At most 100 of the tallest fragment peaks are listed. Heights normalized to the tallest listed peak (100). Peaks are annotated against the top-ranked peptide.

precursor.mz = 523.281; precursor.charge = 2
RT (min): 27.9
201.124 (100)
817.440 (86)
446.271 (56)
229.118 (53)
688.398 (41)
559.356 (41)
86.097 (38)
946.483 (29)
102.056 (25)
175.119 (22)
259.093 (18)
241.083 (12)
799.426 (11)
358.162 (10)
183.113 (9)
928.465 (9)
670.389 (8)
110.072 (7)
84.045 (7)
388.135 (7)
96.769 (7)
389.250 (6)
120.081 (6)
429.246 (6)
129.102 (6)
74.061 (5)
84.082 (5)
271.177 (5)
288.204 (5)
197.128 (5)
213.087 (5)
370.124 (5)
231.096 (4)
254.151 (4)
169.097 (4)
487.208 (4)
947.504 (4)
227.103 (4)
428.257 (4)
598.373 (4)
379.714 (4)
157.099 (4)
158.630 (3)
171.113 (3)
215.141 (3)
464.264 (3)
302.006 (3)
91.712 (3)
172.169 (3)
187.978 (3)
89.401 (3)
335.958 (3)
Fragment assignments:
175.119,y(1) +R
288.204,y(2) +L
389.250,y(3) +T
446.271,y(4) +G
559.356,y(5) +I
688.398,y(6) +E
817.440,y(7) +E
946.483,y(8) +E
229.118,b(2) +VE
358.162,b(3) +E
487.208,b(4) +E
271.177,y(2)-NH3
428.257,y(4)-H2O
429.246,y(4)-NH3
670.389,y(6)-H2O
799.426,y(7)-H2O
928.465,y(8)-H2O
201.124,a(2)
171.113,internal IG
231.096,internal EE-CO
241.083,internal EE-H2O
259.093,internal EE
370.124,internal EEE-H2O
388.135,internal EEE
74.061,imm. T
84.045,imm. E-H2O
86.097,imm. L/I
102.056,imm. E
Peptide: VEEEIGTLR
Match probability: 0.99
Calculated mass: 1044.5451 Da
Intensity explained: 85%
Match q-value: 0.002

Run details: The sample: extract: ammonium bicarbonate protein extract, tryptic digest. Peptides were generated by digestion with trypsin. The spectra come from Q Exactive, and fragmentation was by HCD.